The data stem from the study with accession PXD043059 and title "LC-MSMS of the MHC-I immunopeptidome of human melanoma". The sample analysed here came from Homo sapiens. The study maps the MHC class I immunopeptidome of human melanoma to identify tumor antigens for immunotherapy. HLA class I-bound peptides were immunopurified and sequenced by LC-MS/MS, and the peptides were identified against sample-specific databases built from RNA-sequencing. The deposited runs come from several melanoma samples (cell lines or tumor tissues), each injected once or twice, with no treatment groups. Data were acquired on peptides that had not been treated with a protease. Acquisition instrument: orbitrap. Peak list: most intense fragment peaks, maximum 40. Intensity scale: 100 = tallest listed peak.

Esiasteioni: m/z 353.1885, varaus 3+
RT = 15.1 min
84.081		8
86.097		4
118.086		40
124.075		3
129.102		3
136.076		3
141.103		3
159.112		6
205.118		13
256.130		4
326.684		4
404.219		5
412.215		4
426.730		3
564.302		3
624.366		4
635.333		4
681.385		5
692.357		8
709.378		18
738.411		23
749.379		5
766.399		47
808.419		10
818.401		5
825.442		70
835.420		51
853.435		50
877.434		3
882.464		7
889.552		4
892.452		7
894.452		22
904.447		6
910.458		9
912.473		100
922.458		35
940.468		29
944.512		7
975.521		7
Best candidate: RPRGGGAGGSSV
Probability: 0.90
Mods: none
Error: +1.1 ppm
Explained intensity: 78%
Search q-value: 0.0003
Precursor neutral mass: 1056.544 Da
Fragment assignments: 118.086 (y1+), 205.118 (y2+), 326.684 (b7++), 564.302 (b6-NH3+), 635.333 (b7-NH3+), 681.385 (a8+), 692.357 (b8-NH3+), 709.378 (b8+), 738.411 (a9+), 749.379 (b9-NH3+), 766.399 (b9+), 825.442 (a10+), 835.420 (b10-H2O+), 853.435 (b10+), 912.473 (a11+), 922.458 (b11-H2O+), 940.468 (b11+)